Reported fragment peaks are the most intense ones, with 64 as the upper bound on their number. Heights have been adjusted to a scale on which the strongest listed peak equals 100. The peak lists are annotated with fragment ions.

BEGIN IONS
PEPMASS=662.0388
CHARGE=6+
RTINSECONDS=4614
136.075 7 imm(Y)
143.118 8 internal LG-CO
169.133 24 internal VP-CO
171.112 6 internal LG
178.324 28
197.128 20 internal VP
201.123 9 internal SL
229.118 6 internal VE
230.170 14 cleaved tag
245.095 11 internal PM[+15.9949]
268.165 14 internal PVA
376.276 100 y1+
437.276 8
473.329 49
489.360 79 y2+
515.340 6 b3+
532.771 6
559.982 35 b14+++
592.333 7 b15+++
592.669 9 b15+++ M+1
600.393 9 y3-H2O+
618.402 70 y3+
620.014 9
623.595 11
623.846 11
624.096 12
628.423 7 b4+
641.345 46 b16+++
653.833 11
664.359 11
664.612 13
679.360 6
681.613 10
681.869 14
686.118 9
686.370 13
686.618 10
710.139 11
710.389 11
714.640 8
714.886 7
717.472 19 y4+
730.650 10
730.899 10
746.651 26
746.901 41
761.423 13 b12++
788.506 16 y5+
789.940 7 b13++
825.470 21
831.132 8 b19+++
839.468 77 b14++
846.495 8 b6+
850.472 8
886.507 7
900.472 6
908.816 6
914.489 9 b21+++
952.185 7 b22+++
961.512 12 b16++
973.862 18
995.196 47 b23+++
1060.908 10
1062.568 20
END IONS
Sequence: [+229.1629]-SVVLMSHLGRPDGVPM[+15.9949]PDK[+229.1629]YSLEPVAVELK[+229.1629] (secure)
PTMs: a TMT 6/10/11-plex tag on the N-terminus, oxidation on M16, a TMT 6/10/11-plex tag on K19 and a TMT 6/10/11-plex tag on K30
Calculated mass: 3966.1931 Da
Mass error: -1.0 ppm
Share of listed intensity explained: 61%
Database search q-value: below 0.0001
From protein: Phosphoglycerate kinase 1 (PGK1, P00558)
Protein positions: 57-86

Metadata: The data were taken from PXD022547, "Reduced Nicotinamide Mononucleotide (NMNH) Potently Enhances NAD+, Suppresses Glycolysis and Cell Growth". Taxon: Homo sapiens. Proteins were digested with trypsin. Fragmentation: HCD; instrument: Orbitrap Fusion Lumos.